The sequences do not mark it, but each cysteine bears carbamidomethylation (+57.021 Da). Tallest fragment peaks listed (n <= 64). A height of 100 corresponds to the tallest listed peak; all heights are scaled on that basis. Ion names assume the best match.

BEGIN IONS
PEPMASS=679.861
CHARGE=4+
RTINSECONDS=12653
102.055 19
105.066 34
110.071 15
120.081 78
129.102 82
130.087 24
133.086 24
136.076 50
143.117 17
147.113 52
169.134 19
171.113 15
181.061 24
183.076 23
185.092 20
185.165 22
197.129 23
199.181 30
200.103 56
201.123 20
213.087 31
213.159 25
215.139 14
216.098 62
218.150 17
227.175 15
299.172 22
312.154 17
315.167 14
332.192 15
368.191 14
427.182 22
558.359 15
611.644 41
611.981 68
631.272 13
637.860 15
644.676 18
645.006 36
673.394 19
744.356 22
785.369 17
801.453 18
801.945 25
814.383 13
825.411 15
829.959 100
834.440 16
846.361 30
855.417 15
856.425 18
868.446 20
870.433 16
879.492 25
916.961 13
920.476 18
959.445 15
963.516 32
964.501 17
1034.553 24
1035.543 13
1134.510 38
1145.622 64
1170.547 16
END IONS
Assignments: y1 +K 147.11 | y2 +A 218.15 | y3 +N 332.19 | y5 +II 558.36 | y10 1145.62 | y15++ 801.45 | y16++ +G 829.96 | y17++ +V 879.49 | y24+++ 834.44 | b2 +SQ 216.10 | b8 846.36 | b9 +L 959.45 | y1-H2O 129.10 | y1-NH3 130.09 | y2-NH3 201.12 | y3-NH3 315.17 | internal-INA 299.17 | internal-PDV 312.15 | internal-PDVD 427.18 | internal-PDVDGF 631.27 | imm(E) 102.06 | imm(F) 120.08
Potential peptides:
#1 SQPDVDGFLVGGASLKPEFVDIINAK | 0.90
Mods: none
Theoretical neutral mass: 2715.4119 Da
Bonds covered: 10 of 25
From protein: Triosephosphate isomerase (TPI1, P60174)
Residues: 223-248
Protein's organism: Homo sapiens
Precursor neutral mass: 2715.415 Da

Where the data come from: Origin (species): Homo sapiens. Conditions of this sample: material: colorectal tissue, microdissected cells (FFPE); clinical group: cancer. Fragmentation = HCD.